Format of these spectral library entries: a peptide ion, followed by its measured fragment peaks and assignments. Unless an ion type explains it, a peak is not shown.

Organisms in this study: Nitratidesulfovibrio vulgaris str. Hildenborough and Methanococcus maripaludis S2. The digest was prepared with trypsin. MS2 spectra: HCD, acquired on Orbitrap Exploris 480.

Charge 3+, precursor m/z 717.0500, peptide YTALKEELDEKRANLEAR
136.076 (165) [immonium Y]
175.119 (104) [y1]
237.124 (180) [a2]
242.187 (59) [int(LK)]
246.157 (324) [y2]
247.109 (174) [b2-H2O]
265.119 (156) [b2]
286.180 (27) [int(TAL)]
318.146 (416) [b3-H2O]
336.157 (197) [b3]
421.246 (104) [a4]
449.242 (63) [b4]
479.285 (348) [y8++]
543.806 (302) [y9++]
601.318 (69) [y10++]
605.332 (125) [y15+++]
629.012 (407) [y16+++]
657.864 (162) [y11++]
662.696 (487) [y17+++]
673.367 (41) [y6]
706.383 (55) [b6]
711.048 (340) [precursor-H2O+++]
722.383 (264) [y12++]
777.903 (74) [y13-H2O++]
778.397 (94) [y13-NH3++]
786.906 (972) [y13++]
835.431 (39) [b7]
850.955 (1000) [y14++]
898.491 (24) [y15-H2O++]
907.498 (477) [y15++]
934.510 (60) [y16-NH3++]
943.014 (656) [y16++]
952.499 (211) [b16++]
993.539 (97) [y17++]
Match probability: 0.99

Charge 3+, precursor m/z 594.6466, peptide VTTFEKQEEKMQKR
120.081 (31) [immonium F]
173.129 (266) [a2]
175.121 (107) [y1]
183.113 (64) [b2-H2O]
201.124 (163) [b2]
203.102 (24) [int(TT)]
221.128 (74) [int(TF-CO)]
249.124 (46) [int(TF)]
284.161 (69) [b3-H2O]
303.214 (24) [y2]
345.708 (46) [y5++]
378.165 (22) [int(TFE)]
401.225 (39) [y6-H2O++]
410.230 (54) [y6++]
431.276 (55) [y3]
494.259 (67) [y11+++]
527.941 (249) [y12+++]
529.774 (22) [y8-H2O++]
530.269 (34) [y8-NH3++]
538.781 (36) [y8++]
561.623 (286) [y13+++]
562.311 (165) [y4]
588.643 (47) [precursor-H2O+++]
602.828 (213) [y9++]
658.345 (65) [y10-H2O++]
667.349 (267) [y10++]
690.409 (90) [y5]
731.877 (25) [y11-H2O++]
732.375 (34) [y11-NH3++]
740.883 (472) [y11++]
782.401 (59) [y12-H2O++]
782.897 (79) [y12-NH3++]
791.407 (1000) [y12++]
819.452 (75) [y6]
832.922 (46) [y13-H2O++]
833.423 (60) [y13-NH3++]
841.932 (603) [y13++]
948.495 (107) [y7]
1059.526 (25) [y8-NH3]
1076.553 (136) [y8]
1204.647 (40) [y9]
1333.691 (22) [y10]
Match probability: 0.99